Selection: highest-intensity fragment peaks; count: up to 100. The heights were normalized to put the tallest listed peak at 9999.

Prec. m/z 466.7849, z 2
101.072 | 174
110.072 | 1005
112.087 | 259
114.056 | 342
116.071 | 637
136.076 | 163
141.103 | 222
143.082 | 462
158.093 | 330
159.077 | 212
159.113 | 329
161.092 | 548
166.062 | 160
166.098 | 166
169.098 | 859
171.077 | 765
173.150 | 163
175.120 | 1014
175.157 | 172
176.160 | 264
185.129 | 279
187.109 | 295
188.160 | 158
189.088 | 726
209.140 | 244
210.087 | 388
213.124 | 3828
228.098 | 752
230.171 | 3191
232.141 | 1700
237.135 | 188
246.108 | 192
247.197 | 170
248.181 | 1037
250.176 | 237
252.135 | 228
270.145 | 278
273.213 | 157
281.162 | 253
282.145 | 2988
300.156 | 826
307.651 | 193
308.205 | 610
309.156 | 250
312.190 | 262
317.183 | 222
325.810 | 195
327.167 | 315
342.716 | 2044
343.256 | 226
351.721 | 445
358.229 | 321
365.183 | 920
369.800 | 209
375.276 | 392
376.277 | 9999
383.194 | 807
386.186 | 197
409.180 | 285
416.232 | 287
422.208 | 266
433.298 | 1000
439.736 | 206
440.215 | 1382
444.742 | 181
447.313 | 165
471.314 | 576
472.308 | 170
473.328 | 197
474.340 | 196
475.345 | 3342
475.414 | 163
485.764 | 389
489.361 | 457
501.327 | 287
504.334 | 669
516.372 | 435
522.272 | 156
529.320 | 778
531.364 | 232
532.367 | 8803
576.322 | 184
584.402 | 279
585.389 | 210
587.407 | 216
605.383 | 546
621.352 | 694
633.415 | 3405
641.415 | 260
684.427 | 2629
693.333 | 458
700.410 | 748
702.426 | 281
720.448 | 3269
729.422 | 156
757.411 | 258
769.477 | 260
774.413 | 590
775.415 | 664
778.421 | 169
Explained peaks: 114.056 is b1, 159.077 is internal TG, 159.113 is internal VS-CO, 161.092 is internal ST-CO, 169.098 is internal VS-H2O, 171.077 is internal ST-H2O, 185.129 is a2, 187.109 is internal VS, 189.088 is internal ST, 213.124 is b2, 228.098 is internal STG-H2O, 230.171 is intact tag, 246.108 is internal STG, 282.145 is b3-H2O, 300.156 is b3, 308.205 is y4-H2O++, 351.721 is y5-H2O++, 376.277 is y1, 383.194 is b4-H2O, 440.215 is b5-H2O, 475.345 is y2, 532.367 is y3, 633.415 is y4, 720.448 is y5
Best match: (ac)-AVSTGVK(tmt) (high, 99%)
Modifications: acetylation on the N-terminus and a TMT 6/10/11-plex tag on K7
Molecular formula: C38[13C]4H74N9[15N]O13
Calculated monoisotopic mass: 931.5541 Da
Bonds covered: 6 of 6
From protein: Ubiquitin-conjugating enzyme E2 variant 2 (Ube2v2, Q9D2M8)
Residues: 2-8
Protein's organism: Mus musculus
Order not shown by the fragments: none

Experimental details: The sample under study is from Mus musculus. Sample details: material: brain; tmt mix: wobbler and wild type; fraction: 5. Proteins were subjected to digestion with trypsin. Data acquired on Q Exactive.